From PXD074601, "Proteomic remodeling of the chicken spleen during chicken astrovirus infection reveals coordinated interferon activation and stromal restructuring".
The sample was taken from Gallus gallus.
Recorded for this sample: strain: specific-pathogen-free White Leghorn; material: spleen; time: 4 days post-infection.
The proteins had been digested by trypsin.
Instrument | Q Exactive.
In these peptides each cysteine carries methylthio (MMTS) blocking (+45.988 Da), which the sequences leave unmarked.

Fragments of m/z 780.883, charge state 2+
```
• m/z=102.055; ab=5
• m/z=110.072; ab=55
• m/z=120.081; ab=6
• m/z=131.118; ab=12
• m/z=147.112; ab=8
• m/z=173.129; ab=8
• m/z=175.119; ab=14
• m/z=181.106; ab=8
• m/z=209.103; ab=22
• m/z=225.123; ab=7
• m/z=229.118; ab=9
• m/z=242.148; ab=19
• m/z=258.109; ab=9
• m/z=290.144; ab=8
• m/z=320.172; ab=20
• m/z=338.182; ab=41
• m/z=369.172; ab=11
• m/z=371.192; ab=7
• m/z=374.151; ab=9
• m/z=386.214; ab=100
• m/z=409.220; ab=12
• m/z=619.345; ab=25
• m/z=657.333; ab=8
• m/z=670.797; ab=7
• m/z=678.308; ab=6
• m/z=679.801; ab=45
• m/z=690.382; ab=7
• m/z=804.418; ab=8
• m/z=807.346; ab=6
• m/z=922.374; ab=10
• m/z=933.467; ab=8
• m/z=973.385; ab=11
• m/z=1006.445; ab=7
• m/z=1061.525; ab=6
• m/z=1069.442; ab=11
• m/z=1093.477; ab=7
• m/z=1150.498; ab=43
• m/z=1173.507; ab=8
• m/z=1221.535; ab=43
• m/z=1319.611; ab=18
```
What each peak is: 102.055 (imm. E), 120.081 (imm. F), 147.112 (y1), 225.123 (b2-17), 242.148 (b2), 371.192 (b3), 619.345 (y5), 690.382 (y6), 804.418 (y7), 933.467 (y8), 1061.525 (y9), 1150.498 (b10-18), 1319.611 (y11)
ID: IQEEQENAPEFVK (0.99)
Modified residues: none
Chemical formula: C68H105N17O25
Intensity explained: 25%
Cleavages seen: 8 of 12
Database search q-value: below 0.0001
Protein's organism: Gallus gallus
Measured neutral mass: 1559.751 Da